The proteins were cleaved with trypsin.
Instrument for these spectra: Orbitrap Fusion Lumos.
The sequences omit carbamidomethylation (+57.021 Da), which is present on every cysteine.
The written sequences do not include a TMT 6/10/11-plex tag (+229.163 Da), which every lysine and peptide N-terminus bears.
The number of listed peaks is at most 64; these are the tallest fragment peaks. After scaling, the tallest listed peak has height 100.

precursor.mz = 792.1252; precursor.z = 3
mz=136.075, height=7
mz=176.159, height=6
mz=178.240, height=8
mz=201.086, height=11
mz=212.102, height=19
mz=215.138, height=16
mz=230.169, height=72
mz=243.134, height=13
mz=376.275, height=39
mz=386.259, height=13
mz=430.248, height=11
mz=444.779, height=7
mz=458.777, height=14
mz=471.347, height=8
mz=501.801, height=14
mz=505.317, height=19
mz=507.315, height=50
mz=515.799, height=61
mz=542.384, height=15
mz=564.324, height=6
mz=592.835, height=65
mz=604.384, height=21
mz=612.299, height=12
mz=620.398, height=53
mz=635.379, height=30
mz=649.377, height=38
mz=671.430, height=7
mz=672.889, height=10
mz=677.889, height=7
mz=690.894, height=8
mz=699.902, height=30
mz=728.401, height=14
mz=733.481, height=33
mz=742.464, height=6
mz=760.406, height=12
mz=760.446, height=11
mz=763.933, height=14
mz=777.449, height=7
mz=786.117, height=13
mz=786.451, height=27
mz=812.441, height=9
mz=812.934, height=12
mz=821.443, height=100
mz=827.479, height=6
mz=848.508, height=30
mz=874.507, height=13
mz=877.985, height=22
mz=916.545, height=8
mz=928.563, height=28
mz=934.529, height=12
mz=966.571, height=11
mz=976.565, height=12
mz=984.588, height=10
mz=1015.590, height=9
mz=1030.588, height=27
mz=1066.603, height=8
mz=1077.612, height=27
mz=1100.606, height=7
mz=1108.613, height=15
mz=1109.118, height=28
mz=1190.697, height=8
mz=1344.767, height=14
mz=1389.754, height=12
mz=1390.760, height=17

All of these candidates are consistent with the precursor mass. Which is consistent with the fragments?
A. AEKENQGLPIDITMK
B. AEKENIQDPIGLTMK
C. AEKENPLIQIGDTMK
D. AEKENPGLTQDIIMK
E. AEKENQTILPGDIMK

Result: D, AEKENPGLTQDIIMK.

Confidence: near certain
Peak identities: b11++ at 821.44, cleaved tag at 230.17, b7++ at 592.84, b5++ at 515.80, y3+ at 620.40, y2+ at 507.32, y1+ at 376.28, b8++ at 649.38, y4+ at 733.48, b9++ at 699.90, y5+ at 848.51, y7+ at 1077.61, precursor-NH3+++ at 786.45, b5+ at 1030.59, b12++ at 877.99, int NP at 212.10, int LT at 215.14, b10++ at 763.93, b4++ at 458.78, y10+ at 1344.77, precursor-H2O+++ at 786.12, b11-NH3++ at 812.93, b13++ at 934.53, int PGLTQD at 612.30, y6+ at 976.57, b2+ at 430.25, y10++ at 672.89, b11-H2O++ at 812.44, y8+ at 1190.70, b4+ at 916.55, b9-H2O++ at 690.89, b6++ at 564.32